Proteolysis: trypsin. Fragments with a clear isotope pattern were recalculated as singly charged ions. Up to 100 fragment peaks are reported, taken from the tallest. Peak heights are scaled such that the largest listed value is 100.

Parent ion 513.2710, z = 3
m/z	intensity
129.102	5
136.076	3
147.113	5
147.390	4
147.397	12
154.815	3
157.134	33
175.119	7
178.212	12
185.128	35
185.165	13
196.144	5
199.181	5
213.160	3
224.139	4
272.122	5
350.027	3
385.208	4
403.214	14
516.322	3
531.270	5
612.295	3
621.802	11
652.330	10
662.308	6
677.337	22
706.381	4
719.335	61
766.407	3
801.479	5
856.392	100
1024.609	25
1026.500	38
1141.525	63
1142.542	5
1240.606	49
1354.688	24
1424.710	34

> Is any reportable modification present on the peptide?
No, there is none to report.

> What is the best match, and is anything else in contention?
LAIVDGLHGMQPMR
Chance of being right: 99%

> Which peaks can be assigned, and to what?
175.119 is y1, 403.214 is y3, 531.270 is y4, 662.308 is y5, 719.335 is y6, 856.392 is y7, 1026.500 is y9, 1141.525 is y10, 1240.606 is y11, 677.337 is y12++, 1424.710 is y13, 185.128 is b2, 612.295 is y11-NH3++, 157.134 is a2, 185.165 is int. IV-CO, 213.160 is int. IV, 272.122 is int. VDG, 385.208 is int. IVDG

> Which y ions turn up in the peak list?
y1, y3, y4, y5, y6, y7, y9, y10, y11, y12 and y13.

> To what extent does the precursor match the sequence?
Calculated m/z: 513.2708; error: +0.4 ppm.